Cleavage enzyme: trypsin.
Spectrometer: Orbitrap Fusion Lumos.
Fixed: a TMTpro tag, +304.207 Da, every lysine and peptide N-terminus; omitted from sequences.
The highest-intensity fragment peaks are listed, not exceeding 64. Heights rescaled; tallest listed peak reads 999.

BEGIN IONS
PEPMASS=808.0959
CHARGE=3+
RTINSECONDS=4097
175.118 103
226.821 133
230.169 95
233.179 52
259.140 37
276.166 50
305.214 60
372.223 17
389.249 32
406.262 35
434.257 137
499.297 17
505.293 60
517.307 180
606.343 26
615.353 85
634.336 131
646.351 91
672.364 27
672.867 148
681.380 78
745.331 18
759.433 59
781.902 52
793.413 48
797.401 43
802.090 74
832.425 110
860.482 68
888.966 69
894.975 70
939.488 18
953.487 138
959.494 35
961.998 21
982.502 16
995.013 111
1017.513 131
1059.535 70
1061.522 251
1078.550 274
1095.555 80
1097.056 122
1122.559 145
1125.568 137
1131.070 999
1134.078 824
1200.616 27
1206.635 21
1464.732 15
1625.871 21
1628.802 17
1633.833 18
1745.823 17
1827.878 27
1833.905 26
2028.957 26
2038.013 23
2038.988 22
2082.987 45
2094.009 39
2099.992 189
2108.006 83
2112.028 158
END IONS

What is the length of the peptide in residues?
Length: 14 residues.

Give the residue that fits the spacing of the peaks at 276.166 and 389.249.
The gap comes to 113.083. The residue that fits is leucine or isoleucine (L/I), residue mass 113.084.

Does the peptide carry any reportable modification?
Yes. The peptide carries the following: dioxidation on W7.

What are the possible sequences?
  EAEYKDW[Dioxidation]TIEQITR, probability 0.90

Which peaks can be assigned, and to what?
| m/z | ion |
|---|---|
| 175.118 | y(1) |
| 276.166 | y(2) |
| 389.249 | y(3) |
| 517.307 | y(4) |
| 646.351 | y(5) |
| 759.433 | y(6) |
| 860.482 | y(7) |
| 1078.550 | y(8) |
| 1625.871 | y(10) |
| 894.975 | y(11)++ |
| 959.494 | y(12)++ |
| 995.013 | y(13)++ |
| 434.257 | b(1) |
| 505.293 | b(2) |
| 634.336 | b(3) |
| 797.401 | b(4) |
| 615.353 | b(5)++ |
| 672.867 | b(6)++ |
| 781.902 | b(7)++ |
| 832.425 | b(8)++ |
| 888.966 | b(9)++ |
| 953.487 | b(10)++ |
| 1017.513 | b(11)++ |
| 259.140 | y(2)-NH3 |
| 372.223 | y(3)-NH3 |
| 499.297 | y(4)-H2O |
| 1061.522 | y(8)-NH3 |
| 406.262 | a(1) |
| 606.343 | a(3) |
| 802.090 | p-H2O+++ |
| 305.214 | intact tag |

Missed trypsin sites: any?
Number missed: 1, directly after K5.

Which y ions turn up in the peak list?
y1, y2, y3, y4, y5, y6, y7, y8, y10, y11, y12 and y13.